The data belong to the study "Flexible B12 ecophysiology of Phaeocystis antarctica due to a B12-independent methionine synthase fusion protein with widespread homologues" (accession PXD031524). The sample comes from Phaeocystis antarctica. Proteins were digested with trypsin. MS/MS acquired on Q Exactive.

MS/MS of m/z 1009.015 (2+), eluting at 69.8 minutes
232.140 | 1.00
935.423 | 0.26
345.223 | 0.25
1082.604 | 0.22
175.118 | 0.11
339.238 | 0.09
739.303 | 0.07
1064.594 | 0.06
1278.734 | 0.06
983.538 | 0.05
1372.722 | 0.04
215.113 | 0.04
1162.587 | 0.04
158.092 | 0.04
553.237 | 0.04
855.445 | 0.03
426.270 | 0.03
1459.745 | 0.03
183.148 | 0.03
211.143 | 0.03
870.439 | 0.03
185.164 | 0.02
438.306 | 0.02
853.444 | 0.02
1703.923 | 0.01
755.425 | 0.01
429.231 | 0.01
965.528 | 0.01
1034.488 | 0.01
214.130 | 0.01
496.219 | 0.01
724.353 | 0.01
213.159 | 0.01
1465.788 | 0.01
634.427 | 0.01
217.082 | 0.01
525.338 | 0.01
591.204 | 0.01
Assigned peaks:
y1+ +R	175.118
y2+ +G	232.140
y3+ +L	345.223
y4+ +C(triox)	496.219
y5+ +G	553.237
y7+ +GE	739.303
y9+ +PV	935.423
y10+ +V	1034.488
y11+ +K	1162.587
y13+ +PI	1372.722
y14+ +S	1459.745
b2+ +VL	213.159
b4+ +DT	429.231
b8+	855.445
b9+ +K	983.538
b10+ +V	1082.604
b12+ +PV	1278.734
y1-NH3+	158.092
y2-H2O+	214.130
y2-NH3+	215.113
b7-H2O+	724.353
b9-H2O+	965.528
b10-H2O+	1064.594
a2+	185.164
PI-CO internal	183.148
PI internal	211.143
DT internal	217.082
PIK internal	339.238
SPIK internal	426.270
PIKV internal	438.306
PVGEGC(triox) internal	591.204
PIKVPV internal	634.427
Assignment: VLDTESPIKVPVGEGC(triox)LGR 90%
Modifications: trioxidation on C16
Formula: C85H145N23O31S
Matched intensity: 97%
Backbone bonds with an ion: 13 of 18
Species: Phaeocystis antarctica
Stretches of unproven order: V1-L2, D3-T4, P7-I8, P11-V12, G13-E14